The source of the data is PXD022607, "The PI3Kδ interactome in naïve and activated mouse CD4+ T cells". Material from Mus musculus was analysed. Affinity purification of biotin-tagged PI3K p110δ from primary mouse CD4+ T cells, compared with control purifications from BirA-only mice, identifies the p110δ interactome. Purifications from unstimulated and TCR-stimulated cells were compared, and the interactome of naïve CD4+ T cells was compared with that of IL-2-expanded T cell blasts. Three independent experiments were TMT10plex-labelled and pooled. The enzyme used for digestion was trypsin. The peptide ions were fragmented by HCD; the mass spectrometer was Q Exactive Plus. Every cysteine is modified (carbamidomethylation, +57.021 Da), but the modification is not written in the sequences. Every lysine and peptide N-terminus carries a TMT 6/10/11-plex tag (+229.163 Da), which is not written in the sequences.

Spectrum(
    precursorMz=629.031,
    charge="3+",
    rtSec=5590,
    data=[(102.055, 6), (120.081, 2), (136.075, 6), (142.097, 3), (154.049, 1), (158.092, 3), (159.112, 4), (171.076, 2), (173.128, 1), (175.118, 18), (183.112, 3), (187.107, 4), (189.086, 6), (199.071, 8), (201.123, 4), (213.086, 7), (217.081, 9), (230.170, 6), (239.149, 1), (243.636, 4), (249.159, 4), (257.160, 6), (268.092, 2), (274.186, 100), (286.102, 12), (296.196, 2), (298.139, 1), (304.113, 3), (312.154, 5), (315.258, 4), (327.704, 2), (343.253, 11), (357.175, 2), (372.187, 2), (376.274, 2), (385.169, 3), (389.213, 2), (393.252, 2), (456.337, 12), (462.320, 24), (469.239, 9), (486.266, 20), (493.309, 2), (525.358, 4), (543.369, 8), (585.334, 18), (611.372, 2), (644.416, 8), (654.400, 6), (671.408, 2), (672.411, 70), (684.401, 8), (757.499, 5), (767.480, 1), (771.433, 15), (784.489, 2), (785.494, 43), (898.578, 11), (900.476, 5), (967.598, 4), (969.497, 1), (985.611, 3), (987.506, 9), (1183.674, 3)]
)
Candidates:
1. LISEILSESVVPDVR - almost certain
Calculated mass: 1884.0771 Da
Neutral mass: 1884.071 Da
Peak assignments:
imm(E)	102.055
y1-NH3	158.092
SV-CO internal	159.112
IS-CO internal	173.128
y1	175.118
IS-H2O internal	183.112
SV internal	187.107
SE-CO internal	189.086
SE-H2O internal	199.071
IS internal	201.123
PD internal	213.086
SE internal	217.081
tag ion	230.170
y4++	243.636
y2-NH3	257.160
y2	274.186
SES-H2O internal	286.102
VVP internal	296.196
SES internal	304.113
VPD internal	312.154
a1	315.258
b1	343.253
y3-NH3	372.187
y3	389.213
b2	456.337
y4-NH3	469.239
y4	486.266
b3-H2O	525.358
b3	543.369
y5	585.334
a4	644.416
b4-H2O	654.400
b4	672.411
y6	684.401
a5	757.499
b5-H2O	767.480
y7	771.433
b5	785.494
b6	898.578
y8	900.476
b7-H2O	967.598
y9-H2O	969.497
b7	985.611
y9	987.506
b9-H2O	1183.674